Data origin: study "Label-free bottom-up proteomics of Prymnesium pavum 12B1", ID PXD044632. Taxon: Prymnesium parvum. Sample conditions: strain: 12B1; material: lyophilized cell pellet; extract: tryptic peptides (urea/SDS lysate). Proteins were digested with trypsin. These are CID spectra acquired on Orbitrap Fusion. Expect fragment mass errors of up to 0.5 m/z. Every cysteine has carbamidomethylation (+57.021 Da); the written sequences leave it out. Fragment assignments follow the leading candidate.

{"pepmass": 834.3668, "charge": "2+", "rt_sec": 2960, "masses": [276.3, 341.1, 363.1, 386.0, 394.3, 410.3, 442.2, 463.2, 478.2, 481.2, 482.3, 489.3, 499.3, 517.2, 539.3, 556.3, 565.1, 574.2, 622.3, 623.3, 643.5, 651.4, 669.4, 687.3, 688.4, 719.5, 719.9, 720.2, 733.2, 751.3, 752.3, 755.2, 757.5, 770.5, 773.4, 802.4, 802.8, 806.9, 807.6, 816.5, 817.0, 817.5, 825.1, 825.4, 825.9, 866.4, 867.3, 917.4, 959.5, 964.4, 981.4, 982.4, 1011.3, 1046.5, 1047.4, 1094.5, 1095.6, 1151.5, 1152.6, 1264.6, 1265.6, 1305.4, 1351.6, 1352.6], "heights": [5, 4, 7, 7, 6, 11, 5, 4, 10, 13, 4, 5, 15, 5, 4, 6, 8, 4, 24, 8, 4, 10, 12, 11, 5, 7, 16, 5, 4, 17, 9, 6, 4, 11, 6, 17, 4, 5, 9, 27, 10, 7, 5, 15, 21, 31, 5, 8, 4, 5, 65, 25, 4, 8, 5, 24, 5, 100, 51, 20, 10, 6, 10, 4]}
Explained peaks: y2+ (276.3); y3+ (363.1); y4+ (478.2); y5+ (565.1); y6+ (622.3); y7+ (751.3); y8+ (866.4); y9+ (981.4); y10+ (1094.5); y11+ (1151.5); y12+ (1264.6); y13+ (1351.6); y14++ (719.9); b6+ (517.2); b7+ (574.2); b8+ (687.3); b9+ (802.4); b10+ (917.4); b11+ (1046.5); y9-NH3+ (964.4); b6-H2O+ (499.3); b7-H2O+ (556.3); b8-H2O+ (669.4); a6+ (489.3); prec-H2O++ (825.4); y6+ M+1 (623.3); b8+ M+1 (688.4); y7+ M+1 (752.3); y8+ M+1 (867.3); y9+ M+1 (982.4); b11+ M+1 (1047.4); y10+ M+1 (1095.6); y11+ M+1 (1152.6); y12+ M+1 (1265.6); y13+ M+1 (1352.6)
Putative peptide: ASASSLGLDDEGSDSTR
Est. probability: 0.99
Chemical formula: C64H106N20O32 | Theoretical neutral mass: 1666.7282 Da | Protein: Cell division cycle 5-like protein (AB1Y20_020707, A0AB34K070) | Location: 320-336 | Taxon: Prymnesium parvum | Precursor neutral mass: 1666.719 Da | Order not fixed by the main ion series: A1-A3, T16-R17